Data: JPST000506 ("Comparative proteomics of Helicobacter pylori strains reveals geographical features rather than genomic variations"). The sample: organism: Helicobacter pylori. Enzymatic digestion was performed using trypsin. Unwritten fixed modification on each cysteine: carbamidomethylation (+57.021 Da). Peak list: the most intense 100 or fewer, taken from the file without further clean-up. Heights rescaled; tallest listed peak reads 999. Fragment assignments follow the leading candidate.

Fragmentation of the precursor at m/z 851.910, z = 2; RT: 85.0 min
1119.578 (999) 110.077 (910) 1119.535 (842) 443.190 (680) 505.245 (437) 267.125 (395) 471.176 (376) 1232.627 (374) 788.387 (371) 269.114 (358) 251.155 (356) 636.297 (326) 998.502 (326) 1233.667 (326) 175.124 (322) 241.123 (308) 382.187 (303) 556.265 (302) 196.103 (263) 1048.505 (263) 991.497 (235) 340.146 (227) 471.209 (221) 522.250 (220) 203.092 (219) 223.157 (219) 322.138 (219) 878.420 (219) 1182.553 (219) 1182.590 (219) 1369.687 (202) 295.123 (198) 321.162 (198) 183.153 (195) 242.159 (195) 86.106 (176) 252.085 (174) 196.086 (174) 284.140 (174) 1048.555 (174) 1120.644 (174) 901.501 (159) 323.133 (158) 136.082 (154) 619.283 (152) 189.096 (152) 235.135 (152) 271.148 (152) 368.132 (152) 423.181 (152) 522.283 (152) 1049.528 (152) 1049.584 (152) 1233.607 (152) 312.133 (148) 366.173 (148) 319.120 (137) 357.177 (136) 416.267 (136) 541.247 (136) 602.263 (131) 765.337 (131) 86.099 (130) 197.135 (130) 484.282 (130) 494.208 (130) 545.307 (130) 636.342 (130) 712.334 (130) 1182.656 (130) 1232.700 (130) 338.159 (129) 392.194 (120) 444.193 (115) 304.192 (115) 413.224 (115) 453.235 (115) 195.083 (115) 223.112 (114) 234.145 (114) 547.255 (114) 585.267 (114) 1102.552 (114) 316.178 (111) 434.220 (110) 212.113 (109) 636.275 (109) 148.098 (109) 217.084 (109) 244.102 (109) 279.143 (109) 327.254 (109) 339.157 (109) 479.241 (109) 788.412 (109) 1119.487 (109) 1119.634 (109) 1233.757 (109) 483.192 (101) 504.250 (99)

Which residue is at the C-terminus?
Residue: arginine (R).

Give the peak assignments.
- 86.099: immonium L/I
- 175.124: y1
- 203.092: b2
- 321.162: y2-NH3
- 340.146: internal AMH
- 357.177: internal IEN
- 382.187: internal MHL
- 413.224: b8^2
- 443.190: a4
- 444.193: a4 iso1
- 453.235: internal AMHL
- 471.176: b4
- 504.250: y4-H2O
- 505.245: y4-NH3
- 522.283: y4
- 619.283: y5-NH3
- 636.297: y5
- 712.334: b7
- 765.337: y6
- 878.420: y7
- 991.497: y8
- 1048.555: y9
- 1049.528: b10-H2O
- 1102.552: y10-NH3
- 1119.578: y10
- 1232.700: y11
- 1369.687: y12

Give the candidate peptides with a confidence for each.
MAMHLAGLIENPSYR
Probability correct: 99%